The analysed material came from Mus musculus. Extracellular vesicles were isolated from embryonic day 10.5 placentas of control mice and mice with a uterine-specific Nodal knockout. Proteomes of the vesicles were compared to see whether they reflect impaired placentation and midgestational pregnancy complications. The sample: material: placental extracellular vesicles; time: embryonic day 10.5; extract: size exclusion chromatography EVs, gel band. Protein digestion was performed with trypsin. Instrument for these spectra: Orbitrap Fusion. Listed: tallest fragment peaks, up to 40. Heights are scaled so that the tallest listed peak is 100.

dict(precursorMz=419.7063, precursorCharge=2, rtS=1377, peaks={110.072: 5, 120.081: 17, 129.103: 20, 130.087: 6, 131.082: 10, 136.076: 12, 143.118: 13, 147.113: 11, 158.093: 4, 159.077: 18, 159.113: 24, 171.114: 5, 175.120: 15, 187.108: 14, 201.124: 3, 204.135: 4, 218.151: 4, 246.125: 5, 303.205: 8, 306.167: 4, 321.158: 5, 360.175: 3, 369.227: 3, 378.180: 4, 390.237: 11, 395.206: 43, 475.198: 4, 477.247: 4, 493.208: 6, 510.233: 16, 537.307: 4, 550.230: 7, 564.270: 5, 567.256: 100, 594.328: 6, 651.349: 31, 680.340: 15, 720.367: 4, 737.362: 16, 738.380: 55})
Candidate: TGIGN(deam)GYR
Estimated confidence: 90%
PTMs: deamidation on N5
Precursor error: -0.0 ppm
Share of listed intensity explained: 53%
Cleavages seen: 6 of 7
Measured neutral mass: 837.398 Da
Fragment ions: 131.082 = a2, 136.076 = imm(Y), 143.118 = int GI-CO, 158.093 = y1-NH3, 159.077 = b2, 171.114 = int GI, 175.120 = y1, 321.158 = y2-NH3, 378.180 = y3-NH3, 395.206 = y3, 493.208 = y4-NH3, 510.233 = y4, 550.230 = y5-NH3, 567.256 = y5, 680.340 = y6, 737.362 = y7